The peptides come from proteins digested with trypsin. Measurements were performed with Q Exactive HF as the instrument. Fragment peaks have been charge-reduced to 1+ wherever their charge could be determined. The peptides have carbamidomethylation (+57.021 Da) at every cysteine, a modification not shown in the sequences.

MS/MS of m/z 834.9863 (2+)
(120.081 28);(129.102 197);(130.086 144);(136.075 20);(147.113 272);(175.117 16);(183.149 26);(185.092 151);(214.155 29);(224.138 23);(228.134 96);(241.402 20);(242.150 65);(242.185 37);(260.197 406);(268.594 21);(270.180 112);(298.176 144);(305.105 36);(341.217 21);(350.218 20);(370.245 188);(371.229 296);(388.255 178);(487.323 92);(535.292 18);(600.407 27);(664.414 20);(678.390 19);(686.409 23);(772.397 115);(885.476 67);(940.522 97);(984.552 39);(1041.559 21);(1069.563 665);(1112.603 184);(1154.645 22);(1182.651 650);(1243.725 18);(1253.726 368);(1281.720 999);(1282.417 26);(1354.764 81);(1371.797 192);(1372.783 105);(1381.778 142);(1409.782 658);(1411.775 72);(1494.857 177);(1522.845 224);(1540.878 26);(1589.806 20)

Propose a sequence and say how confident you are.
[+42.0106]-AALPIRFEELVQLK (very strong)

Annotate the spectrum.
* 120.081 = immonium F
* 129.102 = y1-H2O
* 130.086 = y1-NH3
* 147.113 = y1
* 185.092 = b2
* 214.155 = internal QL-CO
* 228.134 = internal VQ
* 242.150 = internal QL
* 242.185 = y2-H2O
* 260.197 = y2
* 270.180 = a3
* 298.176 = b3
* 341.217 = internal LVQ
* 370.245 = y3-H2O
* 371.229 = y3-NH3
* 388.255 = y3
* 487.323 = y4
* 535.292 = b9++
* 600.407 = y5
* 664.414 = b6
* 686.409 = y11++
* 772.397 = internal PIRFEE
* 940.522 = b8
* 1069.563 = b9
* 1182.651 = b10
* 1253.726 = a11
* 1281.720 = b11
* 1354.764 = y11-NH3
* 1371.797 = y11
* 1381.778 = a12
* 1409.782 = b12

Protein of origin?
Clathrin heavy chain (BJF96_g10103, A0A2J8E1J3), residues 2 to 15.

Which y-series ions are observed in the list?
y1, y2, y3, y4, y5 and y11.